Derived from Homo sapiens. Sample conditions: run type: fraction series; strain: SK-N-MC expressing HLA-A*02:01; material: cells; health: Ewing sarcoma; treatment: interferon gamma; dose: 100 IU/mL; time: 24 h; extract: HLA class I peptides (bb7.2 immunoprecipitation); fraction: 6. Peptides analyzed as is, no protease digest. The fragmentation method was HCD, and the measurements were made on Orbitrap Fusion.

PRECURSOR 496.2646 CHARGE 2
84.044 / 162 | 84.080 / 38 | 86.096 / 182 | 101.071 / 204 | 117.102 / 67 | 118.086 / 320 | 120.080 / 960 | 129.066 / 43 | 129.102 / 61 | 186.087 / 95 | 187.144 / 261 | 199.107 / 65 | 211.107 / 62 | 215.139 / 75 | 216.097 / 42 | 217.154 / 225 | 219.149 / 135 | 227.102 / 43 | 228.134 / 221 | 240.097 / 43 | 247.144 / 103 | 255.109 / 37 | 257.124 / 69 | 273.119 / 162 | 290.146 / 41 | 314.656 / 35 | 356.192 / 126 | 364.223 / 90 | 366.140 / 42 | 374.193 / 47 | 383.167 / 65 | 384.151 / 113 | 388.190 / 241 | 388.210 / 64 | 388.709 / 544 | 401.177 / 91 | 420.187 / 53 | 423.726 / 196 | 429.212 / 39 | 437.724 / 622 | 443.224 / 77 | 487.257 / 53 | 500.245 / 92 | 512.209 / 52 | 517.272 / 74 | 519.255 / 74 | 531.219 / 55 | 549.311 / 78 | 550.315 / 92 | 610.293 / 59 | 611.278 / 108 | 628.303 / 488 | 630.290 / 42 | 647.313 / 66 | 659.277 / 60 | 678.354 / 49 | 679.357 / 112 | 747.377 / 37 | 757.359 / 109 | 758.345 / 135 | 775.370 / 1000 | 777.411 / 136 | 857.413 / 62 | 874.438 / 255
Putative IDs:
1) VQQSGQFVV	0.99
Modifications: none; Molecular formula: C44H70N12O14; Calculated mass: 990.5134 Da; Mass error: +1.2 ppm; Intensity explained: 60%; Bonds covered: 7 of 8; Measured neutral mass: 990.515 Da; Stretches of unproven order: V1-Q2
What each peak is: 84.04 [Q-NH3 immonium]; 101.07 [Q immonium]; 118.09 [y1]; 120.08 [F immonium]; 186.09 [int GQ]; 211.11 [b2-NH3]; 216.10 [int QS]; 217.15 [y2]; 219.15 [int FV-CO]; 228.13 [b2]; 247.14 [int FV]; 255.11 [int QSG-H2O]; 257.12 [int QQ]; 273.12 [int QSG]; 356.19 [b3]; 364.22 [y3]; 401.18 [int QQSG]; 420.19 [int SGQF]; 443.22 [b4]; 487.26 [prec-H2O 2+]; 500.25 [b5]; 610.29 [b6-H2O]; 611.28 [b6-NH3]; 628.30 [b6]; 747.38 [a7]; 757.36 [b7-H2O]; 758.35 [b7-NH3]; 775.37 [b7]; 857.41 [b8-NH3]; 874.44 [b8]